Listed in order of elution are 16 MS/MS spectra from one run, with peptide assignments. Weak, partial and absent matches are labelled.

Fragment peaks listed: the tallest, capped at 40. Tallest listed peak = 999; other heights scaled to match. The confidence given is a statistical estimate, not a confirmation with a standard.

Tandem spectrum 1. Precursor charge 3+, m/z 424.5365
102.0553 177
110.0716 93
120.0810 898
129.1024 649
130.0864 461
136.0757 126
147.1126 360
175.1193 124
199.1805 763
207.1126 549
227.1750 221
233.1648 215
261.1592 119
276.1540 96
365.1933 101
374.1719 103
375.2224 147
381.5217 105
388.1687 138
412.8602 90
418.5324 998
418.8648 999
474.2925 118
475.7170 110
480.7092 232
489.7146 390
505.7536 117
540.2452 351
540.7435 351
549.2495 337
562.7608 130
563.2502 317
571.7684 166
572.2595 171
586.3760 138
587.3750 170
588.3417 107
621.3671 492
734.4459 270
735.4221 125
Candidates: no peptide assigned

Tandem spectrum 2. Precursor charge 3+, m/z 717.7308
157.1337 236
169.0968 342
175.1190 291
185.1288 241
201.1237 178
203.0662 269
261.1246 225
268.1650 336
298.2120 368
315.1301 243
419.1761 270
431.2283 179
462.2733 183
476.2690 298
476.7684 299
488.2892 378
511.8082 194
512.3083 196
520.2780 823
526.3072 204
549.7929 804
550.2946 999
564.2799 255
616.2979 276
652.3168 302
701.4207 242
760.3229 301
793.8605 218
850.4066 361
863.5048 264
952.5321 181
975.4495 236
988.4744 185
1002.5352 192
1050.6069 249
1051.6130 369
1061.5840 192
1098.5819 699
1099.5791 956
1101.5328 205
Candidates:
* YPSKPPLPAVPGNEGVGVIEK as its M+3 isotope, probability 60%
Peak assignments: y11(2+) isotope (550.29) | y11 isotope (1099.58) | y11(2+) (549.79) | y11 (1098.58) | b10 isotope (1051.61) | b9(2+) isotope (476.77) | b9(2+) (476.27) | b10 (1050.61) | y7 (701.42) | b2 (261.12)

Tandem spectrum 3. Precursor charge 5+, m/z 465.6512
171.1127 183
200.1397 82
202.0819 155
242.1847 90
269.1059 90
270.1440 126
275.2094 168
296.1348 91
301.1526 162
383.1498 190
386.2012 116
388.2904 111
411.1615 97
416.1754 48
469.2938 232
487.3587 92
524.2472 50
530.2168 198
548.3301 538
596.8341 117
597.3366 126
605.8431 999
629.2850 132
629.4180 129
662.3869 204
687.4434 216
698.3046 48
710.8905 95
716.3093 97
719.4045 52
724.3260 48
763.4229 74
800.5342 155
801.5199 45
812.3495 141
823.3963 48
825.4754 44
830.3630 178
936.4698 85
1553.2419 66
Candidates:
* GLNMHFVSNIDGTHLAEVLKK as its M+1 isotope, probability 98%
Calculated mass: 2322.2154 Da
Matched intensity: 75%
Protein: Glucose-6-phosphate isomerase (PSYICH_LOCUS11552, A0A9P0D3Q4)
Peak assignments: y11(2+) (605.84) | y10(2+) (548.33) | y8(2+) (469.29) | y6 (687.44) | y12(2+) (662.39) | internal-NMHF (530.22) | internal-NMH (383.15) | b2 (171.11) | y2 (275.21) | internal-VSN (301.15) | internal-SN (202.08) | y7 (800.53) | y11-NH3(2+) (597.34) | y11-H2O(2+) (596.83) | y3 (388.29) | internal-DGTH (411.16) | y13-NH3(2+) (710.89) | y4 (487.36) | internal-GTH (296.13) | internal-MH (269.11) | internal-LK (242.18) | y13(2+) (719.40) | internal-MHF (416.18)

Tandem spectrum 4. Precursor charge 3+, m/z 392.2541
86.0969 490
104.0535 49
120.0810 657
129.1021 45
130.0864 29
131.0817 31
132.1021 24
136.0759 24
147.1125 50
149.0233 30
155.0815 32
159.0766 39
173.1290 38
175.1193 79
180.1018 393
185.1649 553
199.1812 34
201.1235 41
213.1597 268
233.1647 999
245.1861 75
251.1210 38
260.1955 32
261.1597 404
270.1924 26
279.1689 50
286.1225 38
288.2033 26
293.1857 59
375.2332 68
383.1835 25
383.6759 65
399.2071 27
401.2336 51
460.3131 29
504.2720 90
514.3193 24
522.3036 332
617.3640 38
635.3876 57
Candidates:
* RLMLSLSLLK as its M+1 isotope, probability 65%
Peak assignments: Imm-L/I (86.10) | b3 (401.23) | y1 (147.11) | Imm-M (104.05) | y1-H2O (129.10) | b3(2+) (201.12) | y2 (260.20) | y4 (460.31) | y1-NH3 (130.09) | b2 (270.19) | b4 (514.32)

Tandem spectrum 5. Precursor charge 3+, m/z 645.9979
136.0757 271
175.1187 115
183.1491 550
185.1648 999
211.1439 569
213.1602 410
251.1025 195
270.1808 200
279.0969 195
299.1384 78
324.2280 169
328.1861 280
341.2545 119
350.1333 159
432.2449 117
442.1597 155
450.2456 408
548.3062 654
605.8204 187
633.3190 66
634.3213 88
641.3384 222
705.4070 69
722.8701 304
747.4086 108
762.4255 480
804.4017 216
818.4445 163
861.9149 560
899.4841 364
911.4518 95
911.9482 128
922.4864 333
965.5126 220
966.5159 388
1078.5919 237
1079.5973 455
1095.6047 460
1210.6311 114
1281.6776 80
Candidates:
* IVDYYADPVHGFNAVVR as its M+1 isotope, probability 99%
Calculated mass: 1933.9686 Da
Matched intensity: 67%
Protein: Larval cuticle protein A2B (PSYICH_LOCUS9737, A0A9P0D0L5)
Peak assignments: a2 (185.16) | y10(2+) (548.31) | y15(2+) (861.91) | y7 (762.43) | y10 (1095.60) | b2 (213.16) | y8(2+) (450.25) | y8 (899.48) | y13(2+) (722.87) | b3 (328.19) | Imm-Y (136.08) | y12(2+) (641.34) | y14(2+) (804.40) | internal-AVV (270.18) | internal-DY-CO (251.10) | internal-DY (279.10) | y11(2+) (605.82) | internal-YAD (350.13) | internal-DYY (442.16) | y16(2+) isotope (911.95) | y1 (175.12) | y11 (1210.63) | y16(2+) (911.45) | y12 (1281.68) | y6 (705.41)

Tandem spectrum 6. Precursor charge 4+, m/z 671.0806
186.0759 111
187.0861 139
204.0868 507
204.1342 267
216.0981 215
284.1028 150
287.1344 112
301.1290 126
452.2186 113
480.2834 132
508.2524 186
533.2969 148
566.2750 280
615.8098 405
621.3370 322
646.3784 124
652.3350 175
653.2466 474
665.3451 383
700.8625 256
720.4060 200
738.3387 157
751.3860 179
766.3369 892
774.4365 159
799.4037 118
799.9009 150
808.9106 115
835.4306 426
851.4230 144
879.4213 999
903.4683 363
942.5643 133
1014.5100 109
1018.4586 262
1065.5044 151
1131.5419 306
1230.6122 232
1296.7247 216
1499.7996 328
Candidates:
* DVEHGDILWNTAVVIDNHGDYLGK as its M+1 isotope, probability 90%
* DVEHGDILWN(+0.98)TAVVIDNHGDYLGK, probability 5%
Calculated mass: 2679.2929 Da
Matched intensity: 64%
Protein: Beta-ureidopropionase (PSYICH_LOCUS9571, A0A9P0GEC2)
Peak assignments (top candidate): b8 (879.42) | b7 (766.34) | b6 (653.25) | y11(2+) (615.81) | y12(2+) (665.35) | y10 (1131.54) | y10(2+) (566.28) | y2 (204.13) | y9 (1018.46) | y13(2+) (700.86) | y11 (1230.61) | internal-NT (216.10) | y14(2+) (751.39) | y6 (652.34) | a7 (738.34) | b9 (1065.50) | y15-NH3(2+) (799.90) | a8 (851.42) | y4 (480.28) | internal-WN (301.13) | y15-H2O(2+) (799.40) | y8(2+) (452.22) | internal-NTA (287.13)

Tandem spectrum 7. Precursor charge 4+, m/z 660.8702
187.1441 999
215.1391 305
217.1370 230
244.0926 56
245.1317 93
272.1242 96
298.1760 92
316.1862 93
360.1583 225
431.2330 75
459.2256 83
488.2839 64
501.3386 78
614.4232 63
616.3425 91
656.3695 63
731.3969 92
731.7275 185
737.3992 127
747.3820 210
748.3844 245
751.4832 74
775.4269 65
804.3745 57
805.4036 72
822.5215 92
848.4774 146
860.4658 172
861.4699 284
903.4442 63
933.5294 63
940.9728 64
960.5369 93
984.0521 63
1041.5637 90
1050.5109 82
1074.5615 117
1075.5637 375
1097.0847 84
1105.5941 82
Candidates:
* TLTIQDTGIGMTKDDLIAHLGIIAK as its M+2 isotope, probability 90%
Calculated mass: 2637.4411 Da
Matched intensity: 45%
Protein: Heat shock protein 75 kDa, mitochondrial (PSYICH_LOCUS14607, A0A9P0D3U9)
Peak assignments: a2 (187.14) | b2 (215.14) | y16(2+) (848.48) | y21(3+) (737.40) | b3 (316.19) | b3-H2O (298.18) | y8 (822.52) | y20(2+) (1041.56) | y21-NH3(2+) (1097.08) | y21(2+) (1105.59) | y5 (501.34) | y7 (751.48) | y19(3+) (656.37) | y19(2+) (984.05) | y6 (614.42) | y18(2+) (933.53) | internal-QD (244.09)

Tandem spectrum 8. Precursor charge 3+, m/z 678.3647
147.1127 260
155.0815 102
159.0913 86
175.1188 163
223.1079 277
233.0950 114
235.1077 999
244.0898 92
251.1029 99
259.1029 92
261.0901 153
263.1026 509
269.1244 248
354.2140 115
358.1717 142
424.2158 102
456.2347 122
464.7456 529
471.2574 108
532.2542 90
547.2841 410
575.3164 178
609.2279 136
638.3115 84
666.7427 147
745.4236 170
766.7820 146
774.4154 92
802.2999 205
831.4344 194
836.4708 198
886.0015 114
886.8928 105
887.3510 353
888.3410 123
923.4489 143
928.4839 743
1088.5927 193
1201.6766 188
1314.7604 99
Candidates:
* DFVSGNVLIETIGLN(+0.98)GQKK, probability 80%
* DFVSGNVLIETIGLNGQ(+0.98)KK, probability 10%
Protein: Apolipophorin (PSYICH_LOCUS3168, A0A9P0CET2)
Peak assignments (top candidate): a2 (235.11) | b9-NH3 (928.48) | b2 (263.10) | y1 (147.11) | y16(2+) (836.47) | y10 (1088.59) | y11 (1201.68) | y5 (575.32) | y7 (745.42) | internal-VSGN (358.17) | y17(2+) (886.00) | y12 (1314.76) | internal-SGN (259.10)

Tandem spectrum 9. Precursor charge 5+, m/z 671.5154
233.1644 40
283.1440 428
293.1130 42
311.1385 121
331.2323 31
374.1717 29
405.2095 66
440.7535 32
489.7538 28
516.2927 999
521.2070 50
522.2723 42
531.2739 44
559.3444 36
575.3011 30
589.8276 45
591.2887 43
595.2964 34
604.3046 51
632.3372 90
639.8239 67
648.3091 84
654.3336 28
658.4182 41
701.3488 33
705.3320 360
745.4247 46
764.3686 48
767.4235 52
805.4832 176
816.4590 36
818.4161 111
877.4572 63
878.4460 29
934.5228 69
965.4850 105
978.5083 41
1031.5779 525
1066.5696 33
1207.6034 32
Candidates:
* AANDAHIALTTQAAEC(+57.02)DPMYEIFLGGWGNSK as its M+2 isotope, probability 90%
Calculated mass: 3350.5336 Da
Matched intensity: 29%
Protein: Farnesoic acid O-methyl transferase domain-containing protein (PSYICH_LOCUS7491, A0A9P0CVC4)
Peak assignments: y7 (705.33) | y8 (818.42) | y9 (965.49) | y6 (648.31) | b13(2+) (639.82) | y4 (405.21) | b9 (877.46) | b12(2+) (604.30) | internal-PMYE (521.21) | b8 (764.37) | b11-H2O(2+) (531.27) | y5 (591.29) | b10 (978.51) | b12-H2O(2+) (595.30) | b12 (1207.60) | b8-NH3(2+) (374.17) | b10(2+) (489.75)

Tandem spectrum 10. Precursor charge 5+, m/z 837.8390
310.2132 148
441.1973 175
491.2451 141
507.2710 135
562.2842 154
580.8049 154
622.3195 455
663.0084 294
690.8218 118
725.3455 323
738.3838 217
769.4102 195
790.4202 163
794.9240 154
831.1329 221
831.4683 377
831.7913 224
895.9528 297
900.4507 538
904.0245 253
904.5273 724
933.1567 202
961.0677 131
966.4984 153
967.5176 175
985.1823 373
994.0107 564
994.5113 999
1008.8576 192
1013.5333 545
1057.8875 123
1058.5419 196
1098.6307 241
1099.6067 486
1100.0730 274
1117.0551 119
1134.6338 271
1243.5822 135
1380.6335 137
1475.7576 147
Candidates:
* LPGISETAMIFAGVDVTREPIPVLPTVHYNMGGVPTNYK as its M+1 isotope, probability 90%
Calculated mass: 4183.1486 Da
Matched intensity: 49%
Protein: Succinate dehydrogenase [ubiquinone] flavoprotein subunit, mitochondrial (PSYICH_LOCUS6849, A0A9P0CTY8)
Peak assignments: b19(2+) (994.51) | y18(2+) (994.01) | b10 (1013.53) | b9 (900.45) | y5 (622.32) | y27(3+) (985.18) | y16(2+) (895.95) | y18(3+) (663.01) | y25(3+) (933.16) | b8 (769.41) | y28(3+) (1008.86) | internal-IPV (310.21) | y12 (1380.63) | y11 (1243.58) | y29(3+) (1057.89) | y12(2+) (690.82)

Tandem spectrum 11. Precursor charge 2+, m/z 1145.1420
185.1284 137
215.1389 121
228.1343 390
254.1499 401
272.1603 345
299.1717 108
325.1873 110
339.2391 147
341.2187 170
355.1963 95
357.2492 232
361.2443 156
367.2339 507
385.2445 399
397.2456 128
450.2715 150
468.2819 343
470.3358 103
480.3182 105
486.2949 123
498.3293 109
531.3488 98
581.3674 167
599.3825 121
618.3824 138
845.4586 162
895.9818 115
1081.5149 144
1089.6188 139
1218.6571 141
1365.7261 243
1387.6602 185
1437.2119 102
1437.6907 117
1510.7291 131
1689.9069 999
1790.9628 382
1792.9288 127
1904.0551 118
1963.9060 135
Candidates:
* LASIITPNLFETEQLSGITIK as its M+1 isotope, probability 99%
Calculated mass: 2287.2675 Da
Matched intensity: 73%
Protein: Pyridoxal kinase (PSYICH_LOCUS14788, A0A9P0GHY6)
Peak assignments: y15 (1689.91) | b4-H2O (367.23) | b3-H2O (254.15) | b4 (385.24) | internal-NL (228.13) | y16 (1790.96) | b3 (272.16) | y12 (1365.73) | a4 (357.25) | b6-H2O (581.37) | y15(2+) (845.46) | y3 (361.24) | y11 (1218.66) | y10 (1089.62) | y6 (618.38) | b2 (185.13) | internal-IT (215.14) | b6 (599.38) | y17 (1904.06) | y16(2+) (895.98) | internal-PNL (325.19) | b5 (498.33) | b5-H2O (480.32) | a5 (470.34) | y5 (531.35)

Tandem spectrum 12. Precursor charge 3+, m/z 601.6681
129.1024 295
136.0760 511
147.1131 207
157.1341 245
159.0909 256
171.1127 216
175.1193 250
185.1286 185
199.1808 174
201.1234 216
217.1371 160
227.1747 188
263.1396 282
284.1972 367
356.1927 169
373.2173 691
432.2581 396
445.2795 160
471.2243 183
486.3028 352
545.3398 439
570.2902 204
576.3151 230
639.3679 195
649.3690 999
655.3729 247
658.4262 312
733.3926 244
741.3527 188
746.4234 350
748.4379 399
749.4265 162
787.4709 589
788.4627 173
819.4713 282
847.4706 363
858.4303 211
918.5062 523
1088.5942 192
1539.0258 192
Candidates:
* LAWDISPSLAVYLPTR as its M+1 isotope, probability 90%
Calculated mass: 1800.9774 Da
Matched intensity: 39%
Protein: 1-phosphatidylinositol 4-kinase (PSYICH_LOCUS5099, A0A9P0CQT1)
Peak assignments: y5 (649.37) | y3 (373.22) | Imm-Y (136.08) | y6 (748.44) | internal-LAV (284.20) | y4 (486.30) | y7 (819.47) | Imm-W (159.09) | y1 (175.12) | a2 (157.13) | b2 (185.13) | y3-NH3 (356.19)

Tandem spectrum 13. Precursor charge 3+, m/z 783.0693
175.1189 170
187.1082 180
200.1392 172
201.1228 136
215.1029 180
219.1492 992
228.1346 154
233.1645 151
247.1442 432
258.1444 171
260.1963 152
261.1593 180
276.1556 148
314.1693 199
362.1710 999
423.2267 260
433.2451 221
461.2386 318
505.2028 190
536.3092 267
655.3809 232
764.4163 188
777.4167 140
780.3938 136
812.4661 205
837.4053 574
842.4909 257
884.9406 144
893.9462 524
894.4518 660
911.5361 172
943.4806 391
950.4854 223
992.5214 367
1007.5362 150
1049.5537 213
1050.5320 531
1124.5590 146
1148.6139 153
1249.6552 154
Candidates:
* VFDVVLN(+0.98)GDHTVVADLDIFEK as its M+1 isotope, probability 90%
Calculated mass: 2345.1791 Da
Matched intensity: 79%
Protein: Malectin domain-containing protein (PSYICH_LOCUS9644, A0A9P0CSY1)
Peak assignments: b3 (362.17) | a2 (219.15) | y16(2+) isotope (894.45) | y15(2+) (837.41) | y19(2+) (1050.53) | y16(2+) (893.95) | b2 (247.14) | y17(2+) (943.48) | b4 (461.24) | y4 (536.31) | y3 (423.23) | b6-H2O (655.38) | y8 (950.49) | a4 (433.25) | y9 (1049.55) | internal-DVV (314.17) | y6 (764.42) | internal-DV (215.10) | internal-DV-CO (187.11) | internal-IF (261.16) | y2-H2O (258.14) | y11 (1249.66) | y10 (1148.61) | internal-IF-CO (233.16) | y2 (276.16) | y16-H2O(2+) (884.94) | internal-TV (201.12)

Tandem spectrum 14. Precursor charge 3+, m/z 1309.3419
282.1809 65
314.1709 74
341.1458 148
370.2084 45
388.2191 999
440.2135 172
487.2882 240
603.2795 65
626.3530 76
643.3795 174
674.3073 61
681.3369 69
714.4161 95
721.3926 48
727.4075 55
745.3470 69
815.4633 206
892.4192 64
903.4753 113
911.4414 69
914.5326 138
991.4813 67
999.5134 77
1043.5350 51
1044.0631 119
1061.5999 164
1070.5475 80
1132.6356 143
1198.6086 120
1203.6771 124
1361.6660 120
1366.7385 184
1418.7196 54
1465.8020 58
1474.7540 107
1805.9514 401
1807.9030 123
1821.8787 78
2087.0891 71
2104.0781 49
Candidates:
* LEALAQTSGQAQYIM(+15.99)DTPALPNEVYAAFVTAGVVPGSK as its M+2 isotope, probability 90%
Calculated mass: 3922.9663 Da
Matched intensity: 83%
Protein: Indole-3-acetaldehyde oxidase (PSYICH_LOCUS2280, A0A9P0CKE7)
Peak assignments: y4 (388.22) | y18 (1805.95) | y5 (487.29) | y9 (815.46) | y14 (1366.74) | y7 (643.38) | internal-PNEV (440.21) | y11 (1061.60) | internal-PNE (341.15) | y12 (1132.64) | y10 (914.53) | y13 (1203.68) | b13 (1361.67) | b12 (1198.61) | y21(2+) (1044.06) | y18(2+) (903.48) | b14 (1474.75) | y8 (714.42) | b11 (1070.55) | b10 (999.51) | b6 (626.35) | b3 (314.17) | internal-PAL (282.18) | internal-PNEVY (603.28) | y15 (1465.80) | y27-H2O(2+) (1418.72) | y4-H2O (370.21)

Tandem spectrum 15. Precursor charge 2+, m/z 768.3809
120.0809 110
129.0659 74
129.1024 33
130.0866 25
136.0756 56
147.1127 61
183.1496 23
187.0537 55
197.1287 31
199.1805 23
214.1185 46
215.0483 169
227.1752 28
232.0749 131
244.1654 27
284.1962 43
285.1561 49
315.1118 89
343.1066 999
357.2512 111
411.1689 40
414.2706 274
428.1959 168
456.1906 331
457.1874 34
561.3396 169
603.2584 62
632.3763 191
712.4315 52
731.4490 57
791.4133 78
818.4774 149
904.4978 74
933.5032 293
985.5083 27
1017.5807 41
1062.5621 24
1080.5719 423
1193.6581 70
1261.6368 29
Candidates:
* C(+39.99)AQIFDSVAFGPLK, probability 75%
Peak assignments: b3 (343.11) | y10 (1080.57) | b4 (456.19) | y9 (933.50) | y4 (414.27) | y6 (632.38) | b2 (215.05) | y5 (561.34) | a4 (428.20) | y8 (818.48) | y3 (357.25) | Imm-F (120.08) | a3 (315.11) | y11 (1193.66) | b5 (603.26) | y1 (147.11) | y7 (731.45) | a2 (187.05) | y1-H2O (129.10) | y1-NH3 (130.09) | y10-H2O (1062.56)

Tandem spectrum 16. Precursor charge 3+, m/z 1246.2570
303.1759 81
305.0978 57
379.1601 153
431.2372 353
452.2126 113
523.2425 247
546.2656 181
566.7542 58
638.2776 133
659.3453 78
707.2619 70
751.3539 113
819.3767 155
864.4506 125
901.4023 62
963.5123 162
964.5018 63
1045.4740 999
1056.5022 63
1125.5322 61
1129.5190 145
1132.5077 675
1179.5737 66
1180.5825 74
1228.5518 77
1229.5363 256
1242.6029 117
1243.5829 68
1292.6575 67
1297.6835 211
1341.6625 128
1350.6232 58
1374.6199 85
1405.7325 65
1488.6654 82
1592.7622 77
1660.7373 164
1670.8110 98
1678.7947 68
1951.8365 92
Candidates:
* SYQPPEQADILVSELLGSFGDNELSPEC(+57.02)LDGAQR as its M+2 isotope, probability 99%
Calculated mass: 3733.7417 Da
Matched intensity: 72%
Protein: Protein arginine N-methyltransferase (PSYICH_LOCUS1450, A0A9P0CIK1)
Peak assignments: y9 (1045.47) | y10 (1132.51) | y4 (431.24) | y9(2+) (523.24) | y5 (546.27) | y15 (1660.74) | y7 (819.38) | b3 (379.16) | b10 (1129.52) | internal-PPEQAD (638.28) | b12 (1341.66) | b11 (1242.60) | internal-QPPE (452.21) | b15 (1670.81) | y18 (1951.84) | y12 (1374.62) | y13 (1488.67) | y2 (303.18) | y6 (659.35) | y11-NH3 (1228.55) | y31(2+) (1678.79) | b8 (901.40) | y10(2+) (566.75)

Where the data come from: Species sampled: Psylliodes chrysocephalus. Experimental condition: material: whole body, adult females (pool of 4). The protein sample was treated with trypsin for digestion. Instrument used: Q Exactive. Fragmentation used: HCD.